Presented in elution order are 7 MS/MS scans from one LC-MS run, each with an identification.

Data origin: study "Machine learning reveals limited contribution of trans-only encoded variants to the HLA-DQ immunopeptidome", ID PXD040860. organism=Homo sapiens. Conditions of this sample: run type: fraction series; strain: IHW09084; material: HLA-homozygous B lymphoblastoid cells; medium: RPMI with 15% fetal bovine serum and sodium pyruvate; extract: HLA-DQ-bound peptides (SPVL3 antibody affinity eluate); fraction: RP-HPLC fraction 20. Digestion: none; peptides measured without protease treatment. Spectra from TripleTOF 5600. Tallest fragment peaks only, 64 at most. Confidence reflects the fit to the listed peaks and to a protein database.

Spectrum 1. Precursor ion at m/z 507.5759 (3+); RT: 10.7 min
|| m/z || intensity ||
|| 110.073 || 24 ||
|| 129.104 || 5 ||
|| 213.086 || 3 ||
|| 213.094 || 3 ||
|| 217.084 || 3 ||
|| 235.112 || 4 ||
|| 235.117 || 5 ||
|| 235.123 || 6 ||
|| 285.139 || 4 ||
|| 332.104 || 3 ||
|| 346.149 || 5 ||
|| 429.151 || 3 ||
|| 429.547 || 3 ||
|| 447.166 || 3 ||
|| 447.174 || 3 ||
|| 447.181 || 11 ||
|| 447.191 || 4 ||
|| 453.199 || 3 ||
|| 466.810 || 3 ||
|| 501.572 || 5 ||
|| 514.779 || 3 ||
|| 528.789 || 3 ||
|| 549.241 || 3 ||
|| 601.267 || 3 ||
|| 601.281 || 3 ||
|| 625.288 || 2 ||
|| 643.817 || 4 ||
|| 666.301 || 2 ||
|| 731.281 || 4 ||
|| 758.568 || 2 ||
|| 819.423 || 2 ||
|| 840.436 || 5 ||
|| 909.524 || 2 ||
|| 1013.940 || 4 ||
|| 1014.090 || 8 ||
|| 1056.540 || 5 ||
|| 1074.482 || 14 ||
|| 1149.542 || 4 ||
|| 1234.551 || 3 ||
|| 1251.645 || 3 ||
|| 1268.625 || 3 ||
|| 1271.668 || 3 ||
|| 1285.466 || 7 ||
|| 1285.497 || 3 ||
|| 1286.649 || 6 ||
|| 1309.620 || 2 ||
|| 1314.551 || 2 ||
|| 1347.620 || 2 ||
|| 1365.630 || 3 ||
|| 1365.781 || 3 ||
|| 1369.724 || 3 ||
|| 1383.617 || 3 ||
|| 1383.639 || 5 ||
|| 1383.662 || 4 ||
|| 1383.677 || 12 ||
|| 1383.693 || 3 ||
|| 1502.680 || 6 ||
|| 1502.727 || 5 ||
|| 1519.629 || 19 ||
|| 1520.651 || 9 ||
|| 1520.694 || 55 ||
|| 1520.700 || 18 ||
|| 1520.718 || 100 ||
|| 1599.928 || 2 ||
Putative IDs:
1. HPEGQLKFHPDTD (highly likely)
Fragment ions: [(447.174, "y4"), (1383.662, "y12"), (235.117, "b2"), (549.241, "b5"), (1286.649, "b11"), (643.817, "b11²⁺"), (217.084, "y2-H2O"), (332.104, "y3-H2O"), (1365.630, "y12-H2O"), (346.149, "b3-H2O"), (1056.540, "b9-H2O"), (1268.625, "b11-H2O"), (501.572, "precursor-H2O³⁺"), (1520.718, "precursor"), (110.073, "H immonium")]

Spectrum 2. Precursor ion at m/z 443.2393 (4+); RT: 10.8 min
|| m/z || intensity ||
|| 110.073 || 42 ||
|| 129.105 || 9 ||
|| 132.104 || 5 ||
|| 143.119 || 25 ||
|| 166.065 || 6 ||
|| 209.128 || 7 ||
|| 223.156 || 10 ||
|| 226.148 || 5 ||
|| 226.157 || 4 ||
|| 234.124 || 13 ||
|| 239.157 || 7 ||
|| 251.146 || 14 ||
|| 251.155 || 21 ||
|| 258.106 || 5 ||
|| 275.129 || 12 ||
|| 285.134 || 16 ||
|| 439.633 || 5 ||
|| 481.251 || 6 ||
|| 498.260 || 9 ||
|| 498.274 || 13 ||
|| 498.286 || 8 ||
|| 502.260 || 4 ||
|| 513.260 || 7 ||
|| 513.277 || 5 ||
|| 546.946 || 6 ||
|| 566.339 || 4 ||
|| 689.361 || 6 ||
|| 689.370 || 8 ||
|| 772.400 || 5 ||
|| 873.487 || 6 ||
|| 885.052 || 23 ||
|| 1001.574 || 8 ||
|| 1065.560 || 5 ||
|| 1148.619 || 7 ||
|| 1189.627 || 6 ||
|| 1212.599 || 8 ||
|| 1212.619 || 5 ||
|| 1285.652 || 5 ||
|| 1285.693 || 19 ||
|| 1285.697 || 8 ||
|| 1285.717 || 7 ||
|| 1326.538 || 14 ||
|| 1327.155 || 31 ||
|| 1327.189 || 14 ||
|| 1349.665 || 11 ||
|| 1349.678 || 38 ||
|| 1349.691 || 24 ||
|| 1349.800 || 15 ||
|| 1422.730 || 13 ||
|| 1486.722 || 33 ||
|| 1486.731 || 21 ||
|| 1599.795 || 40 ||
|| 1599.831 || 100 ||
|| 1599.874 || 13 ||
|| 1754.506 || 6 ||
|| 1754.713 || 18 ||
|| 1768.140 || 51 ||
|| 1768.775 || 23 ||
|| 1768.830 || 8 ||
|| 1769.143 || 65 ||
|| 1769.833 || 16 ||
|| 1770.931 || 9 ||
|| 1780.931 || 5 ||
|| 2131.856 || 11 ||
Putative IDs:
1. GIIHHFKTM(ox)HRYTL (almost certain)
Fragment ions: [(132.104, "y1"), (689.370, "y5"), (1065.560, "y8"), (1212.619, "y9"), (1349.678, "y10"), (1486.731, "y11"), (1599.831, "y12"), (513.260, "b12³⁺"), (546.946, "b13³⁺"), (1148.619, "y9-CH4SO"), (1422.730, "y11-CH4SO"), (143.119, "a2"), (110.073, "H immonium")]

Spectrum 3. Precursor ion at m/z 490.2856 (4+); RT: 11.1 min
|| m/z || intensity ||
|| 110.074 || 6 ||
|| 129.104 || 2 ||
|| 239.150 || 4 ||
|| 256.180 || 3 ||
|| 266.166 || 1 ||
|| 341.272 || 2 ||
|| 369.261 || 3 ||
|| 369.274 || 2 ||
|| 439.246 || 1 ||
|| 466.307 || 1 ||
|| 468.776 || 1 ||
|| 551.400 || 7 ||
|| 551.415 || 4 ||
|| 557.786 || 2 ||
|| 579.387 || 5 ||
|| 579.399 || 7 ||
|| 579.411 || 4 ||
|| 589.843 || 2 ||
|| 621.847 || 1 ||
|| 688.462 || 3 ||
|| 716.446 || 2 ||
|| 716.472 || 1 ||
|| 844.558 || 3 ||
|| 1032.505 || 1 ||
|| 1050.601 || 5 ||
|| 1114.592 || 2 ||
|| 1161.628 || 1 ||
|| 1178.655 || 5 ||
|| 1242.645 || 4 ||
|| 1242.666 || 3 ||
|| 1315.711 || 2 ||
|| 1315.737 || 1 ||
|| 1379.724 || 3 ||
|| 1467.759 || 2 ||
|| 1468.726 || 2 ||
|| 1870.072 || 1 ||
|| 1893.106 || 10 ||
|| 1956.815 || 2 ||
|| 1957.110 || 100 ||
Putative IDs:
1. VRIPLHKFTSIRRTM(ox)S (highly likely)
Fragment ions: [(557.786, "y9²⁺"), (1242.666, "y10"), (621.847, "y10²⁺"), (1379.724, "y11"), (256.180, "b2"), (369.261, "b3"), (466.307, "b4"), (579.399, "b5"), (716.446, "b6"), (844.558, "b7"), (239.150, "b2-NH3"), (341.272, "a3"), (551.400, "a5"), (688.462, "a6"), (110.074, "H immonium")]

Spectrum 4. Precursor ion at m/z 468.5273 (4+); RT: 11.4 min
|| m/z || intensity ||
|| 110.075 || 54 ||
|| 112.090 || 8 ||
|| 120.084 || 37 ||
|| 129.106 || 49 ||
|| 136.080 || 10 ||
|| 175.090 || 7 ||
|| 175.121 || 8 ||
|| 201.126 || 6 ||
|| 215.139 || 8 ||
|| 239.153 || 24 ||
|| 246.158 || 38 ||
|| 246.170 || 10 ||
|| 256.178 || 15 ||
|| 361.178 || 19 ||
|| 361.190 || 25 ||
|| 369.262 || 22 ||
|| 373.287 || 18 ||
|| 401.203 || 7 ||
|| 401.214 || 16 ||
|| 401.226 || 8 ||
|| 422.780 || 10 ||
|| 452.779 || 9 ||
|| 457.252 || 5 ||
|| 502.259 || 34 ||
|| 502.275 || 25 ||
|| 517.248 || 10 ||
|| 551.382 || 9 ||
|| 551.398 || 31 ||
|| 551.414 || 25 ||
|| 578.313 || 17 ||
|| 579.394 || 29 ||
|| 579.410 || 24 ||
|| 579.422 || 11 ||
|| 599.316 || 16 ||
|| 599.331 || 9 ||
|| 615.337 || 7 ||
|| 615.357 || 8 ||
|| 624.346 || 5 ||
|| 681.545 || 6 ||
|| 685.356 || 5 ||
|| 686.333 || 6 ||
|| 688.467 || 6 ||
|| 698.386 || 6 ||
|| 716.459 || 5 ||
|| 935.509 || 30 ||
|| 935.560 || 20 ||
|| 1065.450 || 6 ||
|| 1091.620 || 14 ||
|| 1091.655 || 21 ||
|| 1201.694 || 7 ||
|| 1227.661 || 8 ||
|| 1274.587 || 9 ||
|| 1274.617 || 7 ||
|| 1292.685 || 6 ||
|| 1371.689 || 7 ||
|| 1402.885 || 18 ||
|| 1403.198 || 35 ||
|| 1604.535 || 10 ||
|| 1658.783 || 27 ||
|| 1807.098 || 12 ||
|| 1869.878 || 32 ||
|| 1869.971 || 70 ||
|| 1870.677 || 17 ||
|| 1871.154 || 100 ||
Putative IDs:
1. VRIPLHKFTSIRRTM(ox) (highly likely)
Fragment ions: [(578.313, "y9²⁺"), (1292.685, "y10"), (256.178, "b2"), (369.262, "b3"), (579.394, "b5"), (716.459, "b6"), (422.780, "b7²⁺"), (239.153, "b2-NH3"), (688.467, "a6")]

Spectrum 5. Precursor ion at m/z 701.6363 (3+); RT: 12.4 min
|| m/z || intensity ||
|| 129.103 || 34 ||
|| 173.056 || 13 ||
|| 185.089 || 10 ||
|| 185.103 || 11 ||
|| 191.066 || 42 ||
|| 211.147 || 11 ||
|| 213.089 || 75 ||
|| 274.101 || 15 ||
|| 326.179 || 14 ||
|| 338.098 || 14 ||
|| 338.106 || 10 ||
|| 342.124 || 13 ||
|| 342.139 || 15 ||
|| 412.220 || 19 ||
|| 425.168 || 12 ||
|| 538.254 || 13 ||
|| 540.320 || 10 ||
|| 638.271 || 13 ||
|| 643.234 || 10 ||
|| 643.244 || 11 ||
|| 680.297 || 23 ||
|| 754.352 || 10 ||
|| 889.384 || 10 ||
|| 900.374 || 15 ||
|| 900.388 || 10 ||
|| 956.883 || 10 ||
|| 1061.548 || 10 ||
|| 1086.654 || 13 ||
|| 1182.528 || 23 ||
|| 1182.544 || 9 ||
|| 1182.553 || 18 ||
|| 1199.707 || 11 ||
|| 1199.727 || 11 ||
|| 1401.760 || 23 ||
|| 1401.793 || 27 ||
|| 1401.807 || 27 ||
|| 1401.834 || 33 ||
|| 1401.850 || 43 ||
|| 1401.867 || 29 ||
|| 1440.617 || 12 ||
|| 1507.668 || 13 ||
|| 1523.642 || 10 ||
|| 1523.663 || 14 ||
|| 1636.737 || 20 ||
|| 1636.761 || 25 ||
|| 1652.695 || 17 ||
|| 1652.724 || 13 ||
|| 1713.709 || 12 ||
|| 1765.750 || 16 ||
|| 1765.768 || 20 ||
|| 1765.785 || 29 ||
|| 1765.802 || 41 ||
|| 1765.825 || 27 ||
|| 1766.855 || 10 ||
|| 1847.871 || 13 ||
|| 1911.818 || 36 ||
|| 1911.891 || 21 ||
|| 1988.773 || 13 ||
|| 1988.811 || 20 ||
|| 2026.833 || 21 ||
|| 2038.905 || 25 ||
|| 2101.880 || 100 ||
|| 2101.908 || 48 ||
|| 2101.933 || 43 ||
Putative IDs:
1. IPDPDAKKPEDWDEEM(ox)DG (highly likely)
Fragment ions: [(191.066, "y2"), (338.098, "y3"), (211.147, "b2"), (538.254, "b5"), (754.352, "b13²⁺"), (1636.737, "b14"), (1765.785, "b15"), (173.056, "y2-H2O"), (274.101, "y3-CH4SO"), (1713.709, "y15-CH4SO"), (680.297, "precursor-CH4SO³⁺")]

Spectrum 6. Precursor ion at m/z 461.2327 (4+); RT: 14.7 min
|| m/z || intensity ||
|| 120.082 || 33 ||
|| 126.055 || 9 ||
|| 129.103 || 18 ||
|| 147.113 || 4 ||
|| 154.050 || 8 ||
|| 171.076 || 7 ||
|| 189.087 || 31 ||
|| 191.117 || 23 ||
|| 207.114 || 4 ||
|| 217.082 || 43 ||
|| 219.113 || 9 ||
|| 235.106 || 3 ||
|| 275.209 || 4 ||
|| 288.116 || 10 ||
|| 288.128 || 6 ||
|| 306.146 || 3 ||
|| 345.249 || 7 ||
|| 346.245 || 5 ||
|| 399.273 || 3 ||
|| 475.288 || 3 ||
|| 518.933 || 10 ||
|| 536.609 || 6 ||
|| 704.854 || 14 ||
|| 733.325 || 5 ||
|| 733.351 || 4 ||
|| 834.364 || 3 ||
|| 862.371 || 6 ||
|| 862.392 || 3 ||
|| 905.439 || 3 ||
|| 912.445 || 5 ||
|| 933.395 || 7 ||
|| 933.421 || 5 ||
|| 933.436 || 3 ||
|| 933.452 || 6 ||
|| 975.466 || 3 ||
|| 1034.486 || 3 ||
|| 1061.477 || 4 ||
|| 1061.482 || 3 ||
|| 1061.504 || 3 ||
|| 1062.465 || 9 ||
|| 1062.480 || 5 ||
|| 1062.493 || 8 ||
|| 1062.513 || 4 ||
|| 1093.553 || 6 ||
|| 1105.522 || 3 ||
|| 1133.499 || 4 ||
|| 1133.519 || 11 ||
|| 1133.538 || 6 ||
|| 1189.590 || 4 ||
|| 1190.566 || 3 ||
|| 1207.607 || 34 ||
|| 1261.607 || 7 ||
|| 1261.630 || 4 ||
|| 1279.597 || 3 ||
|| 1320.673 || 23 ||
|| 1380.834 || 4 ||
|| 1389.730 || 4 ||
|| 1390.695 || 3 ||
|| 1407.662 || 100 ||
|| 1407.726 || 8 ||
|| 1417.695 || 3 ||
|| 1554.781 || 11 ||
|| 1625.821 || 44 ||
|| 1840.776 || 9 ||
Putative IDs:
1. SEAFSINFRDAEEAKK (almost certain)
Fragment ions: [(147.113, "y1"), (275.209, "y2"), (346.245, "y3"), (475.288, "y4"), (1093.553, "y9"), (1207.607, "y10"), (1320.673, "y11"), (1407.726, "y12"), (1554.781, "y13"), (518.933, "y13³⁺"), (1625.821, "y14"), (217.082, "b2"), (288.116, "b3"), (129.103, "y1-H2O"), (1189.590, "y10-H2O"), (1190.566, "y10-NH3"), (1389.730, "y12-H2O"), (1390.695, "y12-NH3"), (1034.486, "b9-H2O"), (189.087, "a2"), (191.117, "int. AF-CO"), (207.114, "int. FS-CO"), (219.113, "int. AF"), (235.106, "int. FS"), (306.146, "int. AFS"), (120.082, "F immonium")]

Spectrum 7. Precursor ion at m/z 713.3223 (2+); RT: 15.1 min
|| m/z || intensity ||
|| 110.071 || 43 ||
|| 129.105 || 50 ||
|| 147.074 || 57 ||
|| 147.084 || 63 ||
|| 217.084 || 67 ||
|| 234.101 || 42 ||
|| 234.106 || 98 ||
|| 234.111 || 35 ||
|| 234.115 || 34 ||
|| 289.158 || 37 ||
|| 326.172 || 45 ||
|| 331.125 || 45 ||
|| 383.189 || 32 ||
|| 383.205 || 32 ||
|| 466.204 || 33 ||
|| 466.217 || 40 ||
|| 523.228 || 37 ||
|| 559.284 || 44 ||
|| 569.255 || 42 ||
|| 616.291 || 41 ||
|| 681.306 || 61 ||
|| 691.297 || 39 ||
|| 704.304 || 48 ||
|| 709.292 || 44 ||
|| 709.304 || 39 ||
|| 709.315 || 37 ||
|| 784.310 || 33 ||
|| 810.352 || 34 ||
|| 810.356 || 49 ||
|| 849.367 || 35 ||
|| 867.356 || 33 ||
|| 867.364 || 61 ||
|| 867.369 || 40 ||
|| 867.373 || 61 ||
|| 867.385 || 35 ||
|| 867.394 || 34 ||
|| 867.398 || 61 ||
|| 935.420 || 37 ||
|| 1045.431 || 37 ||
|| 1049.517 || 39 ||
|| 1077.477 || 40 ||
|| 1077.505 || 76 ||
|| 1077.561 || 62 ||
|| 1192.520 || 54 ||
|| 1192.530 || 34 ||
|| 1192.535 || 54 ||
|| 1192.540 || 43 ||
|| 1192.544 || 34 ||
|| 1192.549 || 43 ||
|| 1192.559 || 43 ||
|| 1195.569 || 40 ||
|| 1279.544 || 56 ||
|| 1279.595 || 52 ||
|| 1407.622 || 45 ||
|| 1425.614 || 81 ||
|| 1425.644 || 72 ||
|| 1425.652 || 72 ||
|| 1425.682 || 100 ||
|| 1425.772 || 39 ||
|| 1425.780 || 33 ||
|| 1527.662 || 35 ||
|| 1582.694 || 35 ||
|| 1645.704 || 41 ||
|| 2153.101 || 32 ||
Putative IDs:
1. GPSSHGWTGPLDSQ (almost certain)
Fragment ions: [(147.074, "y1"), (234.106, "y2"), (616.291, "y6"), (466.204, "b5"), (523.228, "b6"), (709.304, "b7"), (810.352, "b8"), (867.373, "b9"), (1077.505, "b11"), (1192.540, "b12"), (217.084, "y2-NH3"), (331.125, "y3-H2O"), (691.297, "b7-H2O"), (849.367, "b9-H2O"), (681.306, "a7"), (1049.517, "a11"), (704.304, "precursor-H2O²⁺"), (1425.644, "precursor"), (326.172, "int. PLD"), (383.189, "int. GPLD"), (110.071, "H immonium")]